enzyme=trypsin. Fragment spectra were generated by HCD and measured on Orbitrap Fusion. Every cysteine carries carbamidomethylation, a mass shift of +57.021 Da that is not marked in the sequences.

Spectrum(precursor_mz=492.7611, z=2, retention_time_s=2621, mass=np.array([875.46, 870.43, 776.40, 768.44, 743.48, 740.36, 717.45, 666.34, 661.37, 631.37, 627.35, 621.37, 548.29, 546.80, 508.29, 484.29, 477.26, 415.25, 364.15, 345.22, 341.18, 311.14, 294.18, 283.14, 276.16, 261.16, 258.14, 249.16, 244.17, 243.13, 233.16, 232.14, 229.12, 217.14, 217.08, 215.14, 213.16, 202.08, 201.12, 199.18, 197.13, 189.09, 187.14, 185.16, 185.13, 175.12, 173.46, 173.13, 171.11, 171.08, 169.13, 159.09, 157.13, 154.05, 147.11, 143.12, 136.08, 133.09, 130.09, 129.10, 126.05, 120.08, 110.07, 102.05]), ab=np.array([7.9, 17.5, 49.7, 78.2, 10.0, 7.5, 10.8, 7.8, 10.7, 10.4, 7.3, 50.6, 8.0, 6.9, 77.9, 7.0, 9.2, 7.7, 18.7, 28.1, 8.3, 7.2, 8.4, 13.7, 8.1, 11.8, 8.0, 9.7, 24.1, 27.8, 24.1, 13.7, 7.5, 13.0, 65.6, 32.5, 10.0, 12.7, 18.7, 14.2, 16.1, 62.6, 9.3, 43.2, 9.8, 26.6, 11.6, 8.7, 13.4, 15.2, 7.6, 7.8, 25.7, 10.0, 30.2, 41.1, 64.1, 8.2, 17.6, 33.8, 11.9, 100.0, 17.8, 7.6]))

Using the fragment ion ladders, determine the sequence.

For precursor m/z 492.7611 and charge 2+: neutral mass 983.508 Da.

y ladder as read from the C-terminus, with water plus a proton (19.018) as the base:
y1 175.12: +156.10 = R
y2 232.14: +57.02 = G
y3 345.22: +113.08 = L/I
y4 508.29: +163.07 = Y
y5 621.37: +113.08 = L/I
y6 768.44: +147.07 = F
Delta (MH+ - last y): 216.07 = a gap, perhaps D + T, or E + S

The b ions, taken from the N-terminus, build up from a proton (1.007):
b2 217.08: +216.07 = a gap, perhaps D + T, or E + S
b3 364.15: +147.07 = F

From these steps alone: [gap 216.07]FLYLGR. Read L as L or I.

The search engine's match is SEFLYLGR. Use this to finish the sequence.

- SE: calculated 216.075, observed 216.07
Peptide mass: 983.508 Da (calculated).

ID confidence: 0.95
Peak annotations: 102.05 (imm(E)); 120.08 (imm(F)); 136.08 (imm(Y)); 143.12 (LG-CO internal); 171.11 (LG internal); 175.12 (y1); 189.09 (a2); 217.08 (b2); 232.14 (y2); 233.16 (FL-CO internal); 261.16 (FL internal); 345.22 (y3); 364.15 (b3); 508.29 (y4); 621.37 (y5); 768.44 (y6)